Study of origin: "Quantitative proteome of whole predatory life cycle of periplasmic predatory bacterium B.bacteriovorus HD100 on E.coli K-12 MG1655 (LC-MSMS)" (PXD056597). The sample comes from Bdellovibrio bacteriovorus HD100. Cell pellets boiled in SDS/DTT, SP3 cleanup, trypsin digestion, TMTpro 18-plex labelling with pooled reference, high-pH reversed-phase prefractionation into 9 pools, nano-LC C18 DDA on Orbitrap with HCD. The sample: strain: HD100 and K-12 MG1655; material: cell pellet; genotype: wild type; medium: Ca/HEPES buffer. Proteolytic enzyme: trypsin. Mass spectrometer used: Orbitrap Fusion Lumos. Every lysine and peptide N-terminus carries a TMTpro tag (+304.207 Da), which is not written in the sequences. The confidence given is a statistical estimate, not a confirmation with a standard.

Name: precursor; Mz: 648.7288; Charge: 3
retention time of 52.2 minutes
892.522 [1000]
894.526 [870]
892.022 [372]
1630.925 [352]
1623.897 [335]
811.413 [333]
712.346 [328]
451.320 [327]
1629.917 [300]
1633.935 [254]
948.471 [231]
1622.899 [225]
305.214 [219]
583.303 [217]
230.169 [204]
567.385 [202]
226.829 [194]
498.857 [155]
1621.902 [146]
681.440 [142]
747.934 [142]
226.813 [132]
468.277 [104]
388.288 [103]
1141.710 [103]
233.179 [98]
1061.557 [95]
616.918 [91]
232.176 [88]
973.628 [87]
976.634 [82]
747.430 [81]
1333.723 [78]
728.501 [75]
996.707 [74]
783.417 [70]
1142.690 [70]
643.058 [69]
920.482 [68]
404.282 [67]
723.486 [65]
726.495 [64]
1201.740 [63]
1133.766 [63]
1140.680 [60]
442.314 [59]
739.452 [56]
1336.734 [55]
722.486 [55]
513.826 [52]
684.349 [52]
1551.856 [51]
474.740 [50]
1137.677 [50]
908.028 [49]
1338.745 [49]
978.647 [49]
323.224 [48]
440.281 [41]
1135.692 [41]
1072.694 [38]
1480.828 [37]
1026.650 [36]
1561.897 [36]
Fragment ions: y1 +K (451.320) | y2^2+ +K (442.314) | y3 +L (996.707) | y3^2+ (498.857) | y4 +H (1133.766) | y4^2+ (567.385) | y5^2+ +V (616.918) | y6^2+ +E (681.440) | b1 +Y (468.277) | b2 +D (583.303) | b3 +E (712.346) | b4 +V (811.413) | b5 +H (948.471) | b5^2+ (474.740) | b6 +L (1061.557) | b7^2+ +K (747.430) | a1 (440.281) | a3 (684.349) | a4 (783.417) | a5 (920.482) | precursor-NH3^3+ (643.058) | cleaved tag (305.214) | b7^2+ isotope (747.934)
Sequences that fit: {"YDEVHLKK": 0.99}
PTMs: only the fixed ones
Molecular formula: C71[13C]21H149N15[15N]6O23
Precursor error: -0.8 ppm
Share of listed intensity explained: 34%
Bonds covered: 7 of 7
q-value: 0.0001
Protein match: Endonuclease/exonuclease/phosphatase domain-containing protein (Bd2360, Q6MKM8)
Species: Bdellovibrio bacteriovorus
Precursor neutral mass: 1943.165 Da